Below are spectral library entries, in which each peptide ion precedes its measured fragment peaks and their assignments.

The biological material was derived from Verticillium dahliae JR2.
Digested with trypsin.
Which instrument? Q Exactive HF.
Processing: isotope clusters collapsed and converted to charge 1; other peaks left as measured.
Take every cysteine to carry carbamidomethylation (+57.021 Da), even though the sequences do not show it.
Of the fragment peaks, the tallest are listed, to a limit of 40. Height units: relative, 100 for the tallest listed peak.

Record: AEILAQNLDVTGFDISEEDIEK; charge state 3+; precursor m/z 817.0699
MZ 173.092; y 14; label a2
MZ 177.102; y 8; label internal GF-CO
MZ 187.108; y 6
MZ 200.103; y 7; label internal AQ
MZ 201.087; y 36; label b2
MZ 201.123; y 14; label internal VT
MZ 205.097; y 7; label internal GF
MZ 217.081; y 7; label internal SE
MZ 228.135; y 9; label internal NL
MZ 258.145; y 8; label y2-H2O
MZ 263.103; y 7; label internal FD
MZ 276.156; y 9; label y2
MZ 314.173; y 37; label b3
MZ 320.123; y 9; label internal GFD
MZ 343.161; y 4; label internal NLD
MZ 385.208; y 9
MZ 389.240; y 9; label y3
MZ 421.172; y 14; label internal TGFD
MZ 427.252; y 11; label b4
MZ 461.154; y 12; label internal SEED
MZ 471.218; y 6; label internal QNLD
MZ 498.291; y 8; label b5
MZ 504.266; y 11; label y4
MZ 542.262; y 9
MZ 574.235; y 7
MZ 626.355; y 4; label b6
MZ 633.309; y 16; label y5
MZ 740.391; y 4; label b7
MZ 762.355; y 18; label y6
MZ 849.385; y 100; label y7
MZ 853.480; y 4; label b8
MZ 942.536; y 13
MZ 962.467; y 32; label y8
MZ 968.499; y 12; label b9
MZ 1077.494; y 33; label y9
MZ 1224.557; y 8; label y10
MZ 1225.590; y 4
MZ 1281.581; y 32; label y11
MZ 1382.642; y 17; label y12
MZ 1383.626; y 9
Conf.: 0.99

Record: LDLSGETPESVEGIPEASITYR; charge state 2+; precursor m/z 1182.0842
MZ 175.120; y 2; label y1
MZ 201.123; y 2; label a2
MZ 227.103; y 4; label internal PE
MZ 229.119; y 4; label b2
MZ 274.105; y 3; label internal SGE
MZ 288.120; y 2; label internal GET
MZ 314.134; y 2; label internal PES
MZ 338.183; y 2; label y2
MZ 355.159; y 2
MZ 357.138; y 2
MZ 375.152; y 2; label internal SGET
MZ 387.188; y 2; label internal LSGE
MZ 429.236; y 2; label b4
MZ 439.228; y 5; label y3
MZ 502.214; y 2
MZ 585.250; y 4
MZ 599.268; y 2; label internal PESVEG
MZ 603.261; y 4
MZ 615.297; y 2; label b6
MZ 639.346; y 4; label y5
MZ 684.353; y 2
MZ 698.332; y 5; label b7-H2O
MZ 710.385; y 7; label y6
MZ 716.347; y 5; label b7
MZ 936.479; y 100; label y8
MZ 1049.566; y 3; label y9
MZ 1106.588; y 20; label y10
MZ 1235.619; y 23; label y11
MZ 1334.679; y 5; label y12
MZ 1421.735; y 9; label y13
MZ 1422.716; y 7
MZ 1550.731; y 2
MZ 1606.861; y 3
MZ 1608.854; y 5
MZ 1629.798; y 2; label y15-H2O
MZ 1647.822; y 95; label y15
MZ 1748.863; y 11; label y16
MZ 1749.836; y 5
MZ 1877.881; y 2; label y17
MZ 1934.920; y 3; label y18
Conf.: 0.99